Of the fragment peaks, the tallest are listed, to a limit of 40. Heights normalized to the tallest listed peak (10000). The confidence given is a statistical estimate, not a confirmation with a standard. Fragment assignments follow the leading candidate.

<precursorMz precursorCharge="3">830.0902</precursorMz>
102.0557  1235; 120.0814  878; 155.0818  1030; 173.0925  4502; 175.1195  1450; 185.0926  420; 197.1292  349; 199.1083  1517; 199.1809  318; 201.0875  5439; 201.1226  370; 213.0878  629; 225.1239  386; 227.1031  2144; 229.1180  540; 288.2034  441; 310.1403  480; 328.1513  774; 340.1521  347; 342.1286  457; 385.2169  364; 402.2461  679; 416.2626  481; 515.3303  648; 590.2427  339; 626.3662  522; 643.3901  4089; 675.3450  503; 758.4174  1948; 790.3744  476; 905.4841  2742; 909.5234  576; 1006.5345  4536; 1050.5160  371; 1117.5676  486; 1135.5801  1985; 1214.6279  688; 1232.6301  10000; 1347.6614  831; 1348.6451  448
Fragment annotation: 102.06 imm(E) | 120.08 imm(F) | 175.12 y1 | 199.18 a2 | 416.26 y3 | 675.35 y6 | 790.37 y7 | 1050.52 y9 | 1232.63 y11-H2O
Proposed peptide: ILTFHPNENTATVFIDSGDLQR (toss-up)
Neutral mass: 2487.249 Da
Likely also present: AEIDPETFDQLNIR, charge 2, m/z 830.91; its peaks: 201.09 b2 | 288.20 y2 | 402.25 y3 | 515.33 y4 | 643.39 y5 | 758.42 y6 | 905.48 y7 | 1006.53 y8 | 1135.58 y9 | 1347.66 y11

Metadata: Digestion enzyme: trypsin. Analysis was carried out on Q Exactive.